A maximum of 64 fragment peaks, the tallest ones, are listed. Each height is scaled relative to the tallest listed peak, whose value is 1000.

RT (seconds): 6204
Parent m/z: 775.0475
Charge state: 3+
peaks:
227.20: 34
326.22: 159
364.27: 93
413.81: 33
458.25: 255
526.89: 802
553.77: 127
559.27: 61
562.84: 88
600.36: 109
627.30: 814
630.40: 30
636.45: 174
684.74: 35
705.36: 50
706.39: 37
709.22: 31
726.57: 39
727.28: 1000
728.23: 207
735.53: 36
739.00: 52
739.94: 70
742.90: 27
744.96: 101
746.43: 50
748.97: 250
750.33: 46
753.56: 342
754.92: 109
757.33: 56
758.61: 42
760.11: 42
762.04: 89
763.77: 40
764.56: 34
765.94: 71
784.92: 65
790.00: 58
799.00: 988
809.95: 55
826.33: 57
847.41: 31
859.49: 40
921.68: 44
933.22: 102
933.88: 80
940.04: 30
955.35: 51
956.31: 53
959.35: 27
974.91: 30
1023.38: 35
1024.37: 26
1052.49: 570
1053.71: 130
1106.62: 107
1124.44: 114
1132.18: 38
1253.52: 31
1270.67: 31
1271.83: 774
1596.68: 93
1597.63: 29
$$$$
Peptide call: [TMT6plex]-TEGLDYDTFPEVPATPGER
Confidence: 99%
Precursor error: -0.5 ppm
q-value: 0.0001
Source protein: Solute carrier family 2, facilitated glucose transporter member 6 (Slc2a6, Q3UDF0)
Protein positions: 8-26
Species: Mus musculus
Measured neutral mass: 2322.121 Da
Peak annotations: 458.25 y4, 559.27 y5 +T, 727.28 y7 +PA, 364.27 y7^2, 826.33 y8 +V, 413.81 y8^2, 955.35 y9 +E, 1052.49 y10 +P, 526.89 y10^2, 600.36 y11^2 +F, 1023.38 b7, 1124.44 b8 +T, 562.84 b8^2, 636.45 b9^2 +F, 684.74 b10^2 +P, 1596.68 b12 +EV, 799.00 b12^2, 933.22 b15^2 +PAT, 709.22 y7-H2O, 1253.52 b9-H2O, 627.30 b9-H2O^2, 728.23 y7+i, 1024.37 b7+i, 1597.63 b12+i

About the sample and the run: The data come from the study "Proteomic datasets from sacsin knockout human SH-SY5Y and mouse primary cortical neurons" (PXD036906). The biological material was derived from Mus musculus. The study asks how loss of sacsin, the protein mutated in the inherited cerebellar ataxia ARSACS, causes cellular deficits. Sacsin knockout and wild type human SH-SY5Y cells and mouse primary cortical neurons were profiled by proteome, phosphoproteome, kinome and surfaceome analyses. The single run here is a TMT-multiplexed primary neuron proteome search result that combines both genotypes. The protease here was trypsin. Fragmented using CID. Expect fragment mass errors of up to 0.5 m/z.